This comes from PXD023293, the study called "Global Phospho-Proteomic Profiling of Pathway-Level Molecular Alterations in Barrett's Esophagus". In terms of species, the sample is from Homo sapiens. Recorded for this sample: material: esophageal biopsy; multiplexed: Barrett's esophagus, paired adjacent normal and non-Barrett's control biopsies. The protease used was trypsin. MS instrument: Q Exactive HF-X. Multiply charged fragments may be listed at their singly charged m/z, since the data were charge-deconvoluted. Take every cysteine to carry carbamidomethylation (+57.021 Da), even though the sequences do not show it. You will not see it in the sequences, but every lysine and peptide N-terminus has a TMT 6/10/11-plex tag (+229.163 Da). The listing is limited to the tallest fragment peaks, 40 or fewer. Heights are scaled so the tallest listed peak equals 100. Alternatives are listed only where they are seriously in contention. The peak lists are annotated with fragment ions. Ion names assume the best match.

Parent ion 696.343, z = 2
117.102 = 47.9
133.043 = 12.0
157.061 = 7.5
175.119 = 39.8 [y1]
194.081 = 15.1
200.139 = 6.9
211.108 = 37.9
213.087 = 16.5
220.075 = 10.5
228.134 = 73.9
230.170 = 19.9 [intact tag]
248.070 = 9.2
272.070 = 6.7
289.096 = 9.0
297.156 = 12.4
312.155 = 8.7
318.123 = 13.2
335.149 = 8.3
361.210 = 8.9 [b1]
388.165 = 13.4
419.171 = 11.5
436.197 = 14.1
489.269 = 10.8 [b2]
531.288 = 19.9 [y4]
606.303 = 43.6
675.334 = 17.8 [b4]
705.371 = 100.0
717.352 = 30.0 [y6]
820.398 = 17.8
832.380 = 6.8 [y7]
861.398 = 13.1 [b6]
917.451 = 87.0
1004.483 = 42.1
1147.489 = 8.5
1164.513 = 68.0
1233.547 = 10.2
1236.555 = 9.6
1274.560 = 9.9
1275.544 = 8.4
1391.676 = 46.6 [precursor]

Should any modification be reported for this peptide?
Yes. The peptide carries the following: deamidation on N4.

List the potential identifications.
MQAN[+0.9840]ADQVER [very high, 99%]

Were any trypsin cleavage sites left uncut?
Zero.

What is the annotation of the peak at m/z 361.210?
Identity of m/z 361.210: b1 - the first residue (M), charge 1+.

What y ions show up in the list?
y1, y4, y6 and y7.